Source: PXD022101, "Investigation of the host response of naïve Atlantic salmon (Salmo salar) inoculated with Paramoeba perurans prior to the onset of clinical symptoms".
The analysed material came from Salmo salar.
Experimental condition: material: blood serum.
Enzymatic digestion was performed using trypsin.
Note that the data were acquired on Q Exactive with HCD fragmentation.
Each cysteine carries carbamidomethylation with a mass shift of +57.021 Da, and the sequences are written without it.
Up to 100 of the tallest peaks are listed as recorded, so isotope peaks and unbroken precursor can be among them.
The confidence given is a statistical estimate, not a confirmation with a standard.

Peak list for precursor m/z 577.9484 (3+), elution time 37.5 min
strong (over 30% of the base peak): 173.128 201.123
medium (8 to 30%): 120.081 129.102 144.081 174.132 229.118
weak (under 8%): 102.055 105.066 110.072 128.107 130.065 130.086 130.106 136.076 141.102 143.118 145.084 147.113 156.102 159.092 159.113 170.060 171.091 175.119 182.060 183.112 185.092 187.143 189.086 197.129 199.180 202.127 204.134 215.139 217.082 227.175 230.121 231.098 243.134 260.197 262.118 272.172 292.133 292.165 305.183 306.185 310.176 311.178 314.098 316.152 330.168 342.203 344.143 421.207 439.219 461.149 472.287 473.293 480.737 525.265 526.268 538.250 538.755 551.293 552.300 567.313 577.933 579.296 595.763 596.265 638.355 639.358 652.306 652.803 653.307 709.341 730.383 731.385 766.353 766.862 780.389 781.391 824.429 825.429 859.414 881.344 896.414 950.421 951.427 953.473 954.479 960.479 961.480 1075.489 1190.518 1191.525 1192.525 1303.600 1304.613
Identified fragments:
  147.113 y1
  310.176 y2
  439.219 y3
  567.313 y4
  730.383 y5
  859.414 y6
  480.737 y7++
  1075.489 y8
  538.250 y8++
  1190.518 y9
  595.763 y9++
  1303.600 y10
  652.306 y10++
  766.353 y12++
  201.123 b2
  316.152 b3
  129.102 y1-H2O
  130.086 y1-NH3
  292.165 y2-H2O
  421.207 y3-H2O
  183.112 b2-H2O
  173.128 a2
  189.086 internal DT-CO
  199.180 internal LL-CO
  217.082 internal DT
  227.175 internal LL
  229.118 internal ID
  231.098 internal TE
  342.203 internal IDL
  344.143 internal LDD
  461.149 internal DDTE
  102.055 imm. E
  136.076 imm. Y
  130.106 y1-H2O isotope
  174.132 a2 isotope
  202.127 b2 isotope
  230.121 internal ID isotope
  311.178 y2 isotope
  538.755 y8++ isotope
  596.265 y9++ isotope
  652.803 y10++ isotope
  653.307 y10++ 2nd isotope
  731.385 y5 isotope
  1191.525 y9 isotope
  1192.525 y9 2nd isotope
  1304.613 y10 isotope
Suggested sequence: SIDLLDDTEYKEYK (confident, 99%)
Modifications: none
Elemental formula: C77H118N16O29
Calculated mass: 1730.8251 Da
Error: -1.0 ppm
Bonds covered: 12 of 13
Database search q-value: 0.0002
Precursor neutral mass: 1730.823 Da
Order taken from the database: S1-I2